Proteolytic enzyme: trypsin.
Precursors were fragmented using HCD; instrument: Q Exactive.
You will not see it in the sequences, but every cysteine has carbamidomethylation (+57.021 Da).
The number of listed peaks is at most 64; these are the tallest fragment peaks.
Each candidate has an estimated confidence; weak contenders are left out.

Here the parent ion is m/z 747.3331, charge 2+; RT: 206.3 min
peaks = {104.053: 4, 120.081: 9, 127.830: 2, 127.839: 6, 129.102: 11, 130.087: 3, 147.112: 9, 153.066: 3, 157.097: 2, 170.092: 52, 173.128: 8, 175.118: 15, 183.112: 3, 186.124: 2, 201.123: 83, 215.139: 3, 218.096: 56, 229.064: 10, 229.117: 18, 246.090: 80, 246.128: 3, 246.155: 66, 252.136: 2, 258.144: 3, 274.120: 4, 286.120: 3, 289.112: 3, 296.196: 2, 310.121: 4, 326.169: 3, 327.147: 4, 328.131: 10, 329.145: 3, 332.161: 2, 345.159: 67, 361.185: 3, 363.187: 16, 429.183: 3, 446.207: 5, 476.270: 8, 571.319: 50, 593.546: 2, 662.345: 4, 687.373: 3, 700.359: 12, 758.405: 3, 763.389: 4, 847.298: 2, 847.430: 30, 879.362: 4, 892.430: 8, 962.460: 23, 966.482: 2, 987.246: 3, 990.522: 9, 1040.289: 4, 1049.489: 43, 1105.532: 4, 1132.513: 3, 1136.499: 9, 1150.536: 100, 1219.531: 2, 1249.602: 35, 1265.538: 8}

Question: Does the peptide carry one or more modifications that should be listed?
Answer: The answer is no.

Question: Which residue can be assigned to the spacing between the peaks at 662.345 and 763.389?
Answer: The residue matching the gap of 101.044 is threonine (T), residue mass 101.048.

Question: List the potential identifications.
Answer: DIEDEETWISEK [99%]

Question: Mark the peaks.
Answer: 129.102 y_1-H2O, 130.087 y_1-NH3, 147.112 y_1, 201.123 a_2, 229.117 b_2, 258.144 y_2-H2O, 363.187 y_3, 476.270 y_4, 662.345 y_5, 763.389 y_6, 892.430 y_7, 1136.499 y_9, 1265.538 y_10
Apparently also in the isolation window: NMVTSDFEPLDAR, 2+, precursor 747.85. Ions: 175.118 y_1, 246.090 b_2, 246.155 y_2, 345.159 b_3, 571.319 y_5, 700.359 y_6, 1249.602 y_11